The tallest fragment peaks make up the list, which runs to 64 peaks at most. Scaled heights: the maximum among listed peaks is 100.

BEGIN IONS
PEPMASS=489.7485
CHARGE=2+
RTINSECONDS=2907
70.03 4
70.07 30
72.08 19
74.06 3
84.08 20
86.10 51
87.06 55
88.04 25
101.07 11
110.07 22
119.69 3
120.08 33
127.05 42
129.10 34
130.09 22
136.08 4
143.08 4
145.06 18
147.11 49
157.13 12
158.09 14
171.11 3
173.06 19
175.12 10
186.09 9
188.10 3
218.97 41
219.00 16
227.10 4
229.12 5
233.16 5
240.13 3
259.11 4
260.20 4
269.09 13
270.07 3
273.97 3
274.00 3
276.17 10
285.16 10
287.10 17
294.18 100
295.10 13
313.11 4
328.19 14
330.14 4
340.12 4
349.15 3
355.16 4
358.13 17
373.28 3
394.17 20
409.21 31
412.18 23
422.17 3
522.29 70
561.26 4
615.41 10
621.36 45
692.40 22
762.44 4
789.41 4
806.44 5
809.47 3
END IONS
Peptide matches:
1) GDNAVLDFK	99%
Elemental formula: C43H67N11O15 | Calculated monoisotopic mass: 977.4818 Da | Bond coverage: 7 of 8 | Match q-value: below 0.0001 | Protein match: Signal peptidase complex subunit 3 (Spase22-23, Q9VCA9) | Protein positions: 113-121 | Species: Drosophila melanogaster | Precursor neutral mass: 977.482 Da
Matched peaks: 72.08 V immonium; 84.08 K-NH3 immonium; 86.10 L/I immonium; 87.06 N immonium; 88.04 D immonium; 120.08 F immonium; 129.10 y1-H2O; 130.09 y1-NH3; 145.06 a2; 147.11 y1; 158.09 internal NA-CO; 171.11 internal AV; 173.06 b2; 186.09 internal NA; 229.12 internal LD; 259.11 a3; 269.09 b3-H2O; 270.07 b3-NH3; 276.17 y2-H2O; 285.16 internal NAV; 287.10 b3; 294.18 y2; 328.19 internal VLD; 330.14 a4; 340.12 b4-H2O; 358.13 b4; 409.21 y3; 522.29 y4; 621.36 y5; 692.40 y6; 789.41 y7-NH3; 806.44 y7

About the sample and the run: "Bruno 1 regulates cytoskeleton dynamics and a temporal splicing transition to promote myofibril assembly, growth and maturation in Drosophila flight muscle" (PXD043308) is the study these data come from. The sample under study is from Drosophila melanogaster. Experimental condition: material: flight muscle. enzyme=trypsin. Instrument and fragmentation method: Q Exactive HF, HCD.